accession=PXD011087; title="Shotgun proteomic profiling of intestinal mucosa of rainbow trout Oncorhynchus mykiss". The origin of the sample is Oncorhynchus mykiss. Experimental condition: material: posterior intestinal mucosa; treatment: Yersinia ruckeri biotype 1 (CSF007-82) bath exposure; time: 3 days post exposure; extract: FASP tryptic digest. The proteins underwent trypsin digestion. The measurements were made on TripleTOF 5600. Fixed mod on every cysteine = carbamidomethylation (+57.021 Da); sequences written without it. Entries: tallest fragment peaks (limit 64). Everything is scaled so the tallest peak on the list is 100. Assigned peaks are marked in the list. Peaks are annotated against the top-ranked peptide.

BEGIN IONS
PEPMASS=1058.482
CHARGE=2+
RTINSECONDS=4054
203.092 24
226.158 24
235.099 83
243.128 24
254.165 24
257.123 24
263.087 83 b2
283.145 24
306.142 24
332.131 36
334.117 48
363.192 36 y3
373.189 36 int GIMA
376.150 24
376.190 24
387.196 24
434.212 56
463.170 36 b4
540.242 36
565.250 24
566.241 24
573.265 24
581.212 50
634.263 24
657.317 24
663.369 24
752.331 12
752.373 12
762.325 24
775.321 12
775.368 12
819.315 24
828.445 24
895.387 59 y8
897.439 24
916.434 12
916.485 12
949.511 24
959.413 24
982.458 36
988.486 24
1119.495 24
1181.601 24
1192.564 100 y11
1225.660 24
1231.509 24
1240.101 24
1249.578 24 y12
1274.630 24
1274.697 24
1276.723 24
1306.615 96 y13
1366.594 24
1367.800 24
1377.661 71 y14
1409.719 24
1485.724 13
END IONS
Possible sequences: {"MMAEIYAGGPISCGIMATDK": 0.90}
Formula: C89H146N22O29S4
Calculated mass: 2114.9509 Da
Matched intensity: 30%
Residues whose order the peaks leave open: A3-E4, I5-Y6, P10-S12, C13-A17, T18-K20